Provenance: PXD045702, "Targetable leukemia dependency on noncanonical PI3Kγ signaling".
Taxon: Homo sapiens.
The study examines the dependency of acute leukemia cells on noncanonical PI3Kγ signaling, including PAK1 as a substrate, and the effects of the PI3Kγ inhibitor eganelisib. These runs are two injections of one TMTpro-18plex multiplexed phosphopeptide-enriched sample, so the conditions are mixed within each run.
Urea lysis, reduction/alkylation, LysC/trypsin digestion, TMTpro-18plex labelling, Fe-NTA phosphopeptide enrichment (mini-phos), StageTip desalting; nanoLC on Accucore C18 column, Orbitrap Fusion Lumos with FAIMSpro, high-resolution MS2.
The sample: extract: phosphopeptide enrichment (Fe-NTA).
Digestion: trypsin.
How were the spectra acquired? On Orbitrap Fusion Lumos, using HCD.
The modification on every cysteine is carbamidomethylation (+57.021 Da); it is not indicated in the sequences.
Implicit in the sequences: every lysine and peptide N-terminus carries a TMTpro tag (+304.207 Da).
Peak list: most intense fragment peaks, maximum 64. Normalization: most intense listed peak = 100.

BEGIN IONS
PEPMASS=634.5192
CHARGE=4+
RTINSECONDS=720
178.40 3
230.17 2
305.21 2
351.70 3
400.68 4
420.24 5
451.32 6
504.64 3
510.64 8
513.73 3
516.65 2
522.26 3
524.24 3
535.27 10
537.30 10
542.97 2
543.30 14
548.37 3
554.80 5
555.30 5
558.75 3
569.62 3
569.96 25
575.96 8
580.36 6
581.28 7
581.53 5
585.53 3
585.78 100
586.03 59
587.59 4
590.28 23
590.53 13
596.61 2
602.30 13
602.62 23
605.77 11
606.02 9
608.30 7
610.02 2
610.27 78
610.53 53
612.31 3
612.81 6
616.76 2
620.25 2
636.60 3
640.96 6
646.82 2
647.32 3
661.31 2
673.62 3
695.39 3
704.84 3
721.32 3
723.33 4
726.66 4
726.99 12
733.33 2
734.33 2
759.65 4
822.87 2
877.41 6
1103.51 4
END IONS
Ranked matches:
1. DDGS(+79.97)DRDS(+79.97)DREQDEK | 90%
Modified residues: phosphorylation on S4 and phosphorylation on S8
Formula: C81[13C]14H155N25[15N]4O47P2
Theoretical neutral mass: 2534.0456 Da
Intensity explained: 9%
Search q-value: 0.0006
Species: Homo sapiens
Neutral mass: 2534.048 Da
Order not fixed by the main ion series: G3-S8, R10-Q12
Peaks accounted for: b2 (535.27); y2 (580.36); y1 (451.32); y6++ iso1 (555.30); y6++ (554.80); b1 (420.24); y7++ (612.31); b7-H3PO4++ (524.24); y8-H3PO4++ iso1 (647.32); y3 (695.39); cleaved tag (305.21); precursor-H3PO4++++ (610.02); y8-H3PO4++ (646.82); b4-H3PO4 (661.31)